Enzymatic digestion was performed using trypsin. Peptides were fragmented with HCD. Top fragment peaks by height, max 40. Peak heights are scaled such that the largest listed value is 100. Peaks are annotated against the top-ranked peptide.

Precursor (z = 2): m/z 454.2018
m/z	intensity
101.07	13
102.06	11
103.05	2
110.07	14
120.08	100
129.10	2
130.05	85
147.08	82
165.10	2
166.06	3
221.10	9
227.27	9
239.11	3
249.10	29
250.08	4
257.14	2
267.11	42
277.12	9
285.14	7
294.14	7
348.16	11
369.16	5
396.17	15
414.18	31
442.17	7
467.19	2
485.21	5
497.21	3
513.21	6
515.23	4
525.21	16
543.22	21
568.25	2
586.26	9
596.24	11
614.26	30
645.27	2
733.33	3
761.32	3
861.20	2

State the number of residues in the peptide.
7 residues long.

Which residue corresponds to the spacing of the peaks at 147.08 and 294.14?
The step is 147.06; phenylalanine (F) has residue mass 147.07 and matches it.

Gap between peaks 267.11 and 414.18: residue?
Gap 147.07: phenylalanine (F), residue mass 147.07.

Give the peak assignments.
mz,ion
101.07,Imm-Q
102.06,a1
110.07,Imm-H
120.08,Imm-F
130.05,y1-NH3
147.08,y1
239.11,a2
249.10,b2-H2O
257.14,int HF-CO
267.11,b2
277.12,y2-NH3
285.14,int HF
294.14,y2
348.16,y3-NH3
396.17,b3-H2O
414.18,b3
485.21,int HFEA
515.23,a4
525.21,b4-H2O
543.22,b4
586.26,a5
596.24,b5-H2O
614.26,b5
733.33,a6
761.32,b6

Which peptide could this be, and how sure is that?
EHFEAFQ (confidence 0.98)